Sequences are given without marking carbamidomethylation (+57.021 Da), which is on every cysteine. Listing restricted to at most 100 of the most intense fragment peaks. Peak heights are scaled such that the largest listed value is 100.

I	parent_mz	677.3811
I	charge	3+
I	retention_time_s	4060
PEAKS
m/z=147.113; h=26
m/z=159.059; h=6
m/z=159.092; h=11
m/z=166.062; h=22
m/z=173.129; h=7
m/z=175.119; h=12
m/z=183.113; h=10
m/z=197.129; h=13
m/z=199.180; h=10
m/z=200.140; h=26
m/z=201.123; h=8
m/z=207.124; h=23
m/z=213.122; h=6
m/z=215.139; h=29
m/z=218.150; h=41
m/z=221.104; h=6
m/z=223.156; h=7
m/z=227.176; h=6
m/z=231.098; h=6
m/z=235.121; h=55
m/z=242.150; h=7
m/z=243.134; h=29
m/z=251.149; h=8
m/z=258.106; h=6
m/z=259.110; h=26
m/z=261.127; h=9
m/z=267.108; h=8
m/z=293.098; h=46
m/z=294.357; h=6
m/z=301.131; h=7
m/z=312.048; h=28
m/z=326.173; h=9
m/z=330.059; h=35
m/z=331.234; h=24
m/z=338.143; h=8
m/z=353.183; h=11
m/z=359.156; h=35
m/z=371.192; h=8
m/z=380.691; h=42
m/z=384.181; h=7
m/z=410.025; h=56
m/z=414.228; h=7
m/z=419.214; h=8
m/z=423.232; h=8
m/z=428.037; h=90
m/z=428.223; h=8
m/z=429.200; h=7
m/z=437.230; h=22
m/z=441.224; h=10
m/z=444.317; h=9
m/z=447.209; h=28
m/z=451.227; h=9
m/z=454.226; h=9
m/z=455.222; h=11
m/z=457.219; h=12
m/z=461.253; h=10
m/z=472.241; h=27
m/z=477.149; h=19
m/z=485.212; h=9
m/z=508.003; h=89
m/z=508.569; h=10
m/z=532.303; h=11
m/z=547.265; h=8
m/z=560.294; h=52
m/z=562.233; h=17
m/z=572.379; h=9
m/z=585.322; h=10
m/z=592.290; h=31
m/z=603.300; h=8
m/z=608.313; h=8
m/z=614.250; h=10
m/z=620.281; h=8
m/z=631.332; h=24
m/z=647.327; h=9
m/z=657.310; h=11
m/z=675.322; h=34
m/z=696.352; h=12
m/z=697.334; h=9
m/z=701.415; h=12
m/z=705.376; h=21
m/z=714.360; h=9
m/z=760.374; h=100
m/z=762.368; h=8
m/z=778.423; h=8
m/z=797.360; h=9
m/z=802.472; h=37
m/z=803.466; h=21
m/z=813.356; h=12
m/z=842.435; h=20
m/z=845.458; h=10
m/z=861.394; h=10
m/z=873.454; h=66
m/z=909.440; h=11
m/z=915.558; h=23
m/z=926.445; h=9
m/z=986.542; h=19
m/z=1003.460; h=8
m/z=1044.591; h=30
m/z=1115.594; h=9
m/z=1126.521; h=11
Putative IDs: {"ATHHIAEIIEITEQLIAK": 0.85, "ATHHIAEIIELTEQLIAK": 0.10}
Leucine and isoleucine cannot be told apart here.
Modified residues: none; Elemental formula: C91H152N24O28; Calculated monoisotopic mass: 2029.1208 Da; Mass error: +0.3 ppm; Matched intensity: 40%; Bond coverage: 14 of 17; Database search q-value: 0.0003; Protein: Cysteine--tRNA ligase (cysS, A6T5R2); Protein positions: 114-131; Organism: Klebsiella pneumoniae; Measured neutral mass: 2029.121 Da; Residues the ladder does not order: A1-H4
Explained peaks, taking the likeliest candidate:
147.113: y_1
200.140: y_2-H2O
201.123: y_2-NH3
218.150: y_2
331.234: y_3
353.183: int. EQL-H2O
359.156: int. TEQ
371.192: int. EQL
380.691: b_7^2
419.214: a_4
428.223: b_8-H2O^2
429.200: b_4-H2O
437.230: b_8^2
444.317: y_4
447.209: b_4
451.227: int. HIAE
472.241: int. ITEQ
532.303: a_5
560.294: b_5
572.379: y_5
631.332: b_6
701.415: y_6
760.374: b_7
802.472: y_7
845.458: a_8
873.454: b_8
915.558: y_8
986.542: b_9
1044.591: y_9
1115.594: b_10

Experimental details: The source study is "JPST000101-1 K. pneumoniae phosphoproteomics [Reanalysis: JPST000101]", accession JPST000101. Sample species: Klebsiella pneumoniae. Conditions of this sample: extract: phosphopeptide enrichment. Peptides were produced with trypsin as the protease. Instrument = TripleTOF 5600.